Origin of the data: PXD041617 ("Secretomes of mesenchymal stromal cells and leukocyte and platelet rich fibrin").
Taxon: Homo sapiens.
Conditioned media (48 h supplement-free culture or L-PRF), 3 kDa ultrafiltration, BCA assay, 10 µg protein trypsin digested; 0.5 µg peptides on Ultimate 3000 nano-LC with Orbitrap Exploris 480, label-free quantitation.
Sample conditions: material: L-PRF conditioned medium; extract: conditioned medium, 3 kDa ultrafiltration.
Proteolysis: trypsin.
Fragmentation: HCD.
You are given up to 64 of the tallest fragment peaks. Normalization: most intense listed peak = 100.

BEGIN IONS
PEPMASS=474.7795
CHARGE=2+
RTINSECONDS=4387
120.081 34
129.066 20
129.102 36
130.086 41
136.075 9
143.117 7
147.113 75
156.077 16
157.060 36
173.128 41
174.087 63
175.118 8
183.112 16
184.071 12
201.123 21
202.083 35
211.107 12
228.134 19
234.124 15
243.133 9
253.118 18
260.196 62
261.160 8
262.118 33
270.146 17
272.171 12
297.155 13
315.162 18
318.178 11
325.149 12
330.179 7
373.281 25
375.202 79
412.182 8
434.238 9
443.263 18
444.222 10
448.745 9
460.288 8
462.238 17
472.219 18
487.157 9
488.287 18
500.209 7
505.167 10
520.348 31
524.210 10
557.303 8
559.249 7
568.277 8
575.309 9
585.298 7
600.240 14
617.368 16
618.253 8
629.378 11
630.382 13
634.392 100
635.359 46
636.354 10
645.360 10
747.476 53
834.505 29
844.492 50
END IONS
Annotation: 147.113 (y1 +K), 260.196 (y2 +I), 373.281 (y3 +I), 520.348 (y4 +F), 634.392 (y5 +N), 747.476 (y6 +L), 834.505 (y7 +S), 202.083 (b2 +NS), 315.162 (b3 +L), 129.102 (y1-H2O), 130.086 (y1-NH3), 617.368 (y5-NH3), 184.071 (b2-H2O), 297.155 (b3-H2O), 412.182 (b4-NH3), 559.249 (b5-NH3), 174.087 (a2), 173.128 (int(SL-CO)), 183.112 (int(SL-H2O)), 201.123 (int(SL)), 228.134 (int(LN)), 234.124 (int(NF-CO)), 261.160 (int(FI)), 262.118 (int(NF)), 375.202 (int(LNF)), 488.287 (int(LNFI)), 120.081 (F immonium)
Interpretation: NSLNFIIK
Certainty: very high
Alternatives: none found
PTMs: none; Molecular formula: C44H73N11O12; Calculated mass: 947.5440 Da; Explained intensity: 64%; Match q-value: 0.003; Termini: one end was not made by the enzyme; Order taken from the database: none